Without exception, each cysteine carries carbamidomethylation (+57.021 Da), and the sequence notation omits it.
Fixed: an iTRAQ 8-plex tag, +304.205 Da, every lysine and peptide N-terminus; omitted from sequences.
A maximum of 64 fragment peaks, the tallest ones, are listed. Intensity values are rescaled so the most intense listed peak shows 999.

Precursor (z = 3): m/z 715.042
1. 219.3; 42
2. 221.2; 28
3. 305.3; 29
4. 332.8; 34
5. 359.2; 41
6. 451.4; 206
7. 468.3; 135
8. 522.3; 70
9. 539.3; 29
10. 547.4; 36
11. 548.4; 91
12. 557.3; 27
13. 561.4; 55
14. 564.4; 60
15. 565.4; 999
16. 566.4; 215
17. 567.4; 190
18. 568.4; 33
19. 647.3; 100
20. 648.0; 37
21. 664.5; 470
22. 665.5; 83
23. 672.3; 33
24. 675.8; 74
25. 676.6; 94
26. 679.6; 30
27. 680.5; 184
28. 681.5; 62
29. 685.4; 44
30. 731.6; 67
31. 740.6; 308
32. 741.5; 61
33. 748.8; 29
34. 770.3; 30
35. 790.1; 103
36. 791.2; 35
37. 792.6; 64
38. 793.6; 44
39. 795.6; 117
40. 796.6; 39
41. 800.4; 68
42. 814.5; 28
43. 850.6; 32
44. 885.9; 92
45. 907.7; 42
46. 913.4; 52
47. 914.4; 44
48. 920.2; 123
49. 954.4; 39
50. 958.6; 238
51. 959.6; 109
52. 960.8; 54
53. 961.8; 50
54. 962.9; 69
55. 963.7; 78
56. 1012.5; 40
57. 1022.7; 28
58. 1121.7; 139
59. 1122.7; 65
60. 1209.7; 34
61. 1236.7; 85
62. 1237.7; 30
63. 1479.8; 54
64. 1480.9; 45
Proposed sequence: YVIDYYDGGEVNK
Conf.: near certain, 99%
Also possible: none in contention
Intensity explained: 69%
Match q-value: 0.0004
Residues whose order the peaks leave open: V2-I3
Fragment ions:
1. 219.3; 42 unknown
2. 221.2; 28 unknown
3. 305.3; 29 unknown
4. 332.8; 34 y3 2+
5. 359.2; 41 unknown
6. 451.4; 206 y1
7. 468.3; 135 b1
8. 522.3; 70 unknown
9. 539.3; 29 a2
10. 547.4; 36 y2-H2O
11. 548.4; 91 y2-NH3
12. 557.3; 27 unknown
13. 561.4; 55 b6 2+
14. 564.4; 60 unknown
15. 565.4; 999 y2
16. 566.4; 215 y2 13C
17. 567.4; 190 unknown
18. 568.4; 33 unknown
19. 647.3; 100 b8 2+
20. 648.0; 37 unknown
21. 664.5; 470 y3
22. 665.5; 83 y3 13C
23. 672.3; 33 unknown
24. 675.8; 74 b9 2+
25. 676.6; 94 unknown
26. 679.6; 30 unknown
27. 680.5; 184 b3
28. 681.5; 62 b3 13C
29. 685.4; 44 unknown
30. 731.6; 67 unknown
31. 740.6; 308 b10 2+
32. 741.5; 61 unknown
33. 748.8; 29 unknown
34. 770.3; 30 unknown
35. 790.1; 103 b11 2+
36. 791.2; 35 unknown
37. 792.6; 64 unknown
38. 793.6; 44 unknown
39. 795.6; 117 b4
40. 796.6; 39 b4 13C
41. 800.4; 68 unknown
42. 814.5; 28 unknown
43. 850.6; 32 y5
44. 885.9; 92 unknown
45. 907.7; 42 y6
46. 913.4; 52 unknown
47. 914.4; 44 unknown
48. 920.2; 123 unknown
49. 954.4; 39 unknown
50. 958.6; 238 b5
51. 959.6; 109 b5 13C
52. 960.8; 54 unknown
53. 961.8; 50 unknown
54. 962.9; 69 unknown
55. 963.7; 78 unknown
56. 1012.5; 40 unknown
57. 1022.7; 28 y7
58. 1121.7; 139 b6
59. 1122.7; 65 b6 13C
60. 1209.7; 34 unknown
61. 1236.7; 85 b7
62. 1237.7; 30 b7 13C
63. 1479.8; 54 b10
64. 1480.9; 45 b10 13C

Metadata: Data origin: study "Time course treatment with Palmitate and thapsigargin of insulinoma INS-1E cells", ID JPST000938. The sample originates from Rattus rattus. The peptides come from proteins digested with trypsin. Spectra from LTQ Orbitrap Velos, fragmentation method CID. The fragment scans are low resolution (about ±0.5 m/z).